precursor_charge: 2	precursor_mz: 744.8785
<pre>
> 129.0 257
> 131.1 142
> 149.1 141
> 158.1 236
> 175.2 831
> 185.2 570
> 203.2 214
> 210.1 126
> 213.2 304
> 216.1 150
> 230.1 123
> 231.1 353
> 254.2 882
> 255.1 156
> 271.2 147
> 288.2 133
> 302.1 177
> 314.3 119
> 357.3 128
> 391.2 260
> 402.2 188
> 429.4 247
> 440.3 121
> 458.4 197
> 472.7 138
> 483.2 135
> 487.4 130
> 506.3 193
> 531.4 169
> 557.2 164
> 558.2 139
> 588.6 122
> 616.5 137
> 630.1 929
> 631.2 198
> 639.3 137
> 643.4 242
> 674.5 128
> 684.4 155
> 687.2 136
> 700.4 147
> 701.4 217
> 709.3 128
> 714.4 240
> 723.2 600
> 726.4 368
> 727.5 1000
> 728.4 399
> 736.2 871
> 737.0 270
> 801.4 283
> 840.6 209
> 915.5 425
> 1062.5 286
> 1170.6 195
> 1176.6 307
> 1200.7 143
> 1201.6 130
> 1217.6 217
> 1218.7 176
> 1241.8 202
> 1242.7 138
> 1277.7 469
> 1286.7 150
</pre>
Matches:
* TEASNELGRENLR (99%)
PTMs: none; Monoisotopic mass: 1487.7328 Da; Cleavages seen: 8 of 12; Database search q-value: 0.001; Source protein: Uncharacterized protein (Tb10.26.0630, Q389K6); Residues: 103-115; Species: Trypanosoma brucei
Fragment assignments: 727.5 b7-H2O or y6-NH3; 630.1 y11^2; 736.2 parent-H2O^2; 175.2 y1; 231.1 b2; 213.2 b2-H2O; 429.4 y7^2; 158.1 y1-NH3; 203.2 a2; 840.6 y7-NH3; 1170.6 y10-NH3; 402.2 y3; 302.1 b3; 531.4 y4; 271.2 y2-NH3; 687.2 y5; 288.2 y2

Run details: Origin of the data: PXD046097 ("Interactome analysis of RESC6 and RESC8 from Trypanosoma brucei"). The sample was sourced from Trypanosoma brucei. Sample conditions: strain: procyclic form 29-13; material: mitochondrial extract; extract: streptavidin pulldown of biotinylated proteins; genotype: RESC8-TurboID, RESC14 RNAi. Proteins were cut into peptides with trypsin. Tandem mass spectra were obtained on Orbitrap Fusion Lumos by means of HCD fragmentation. The fragment scans are low resolution (about ±0.5 m/z).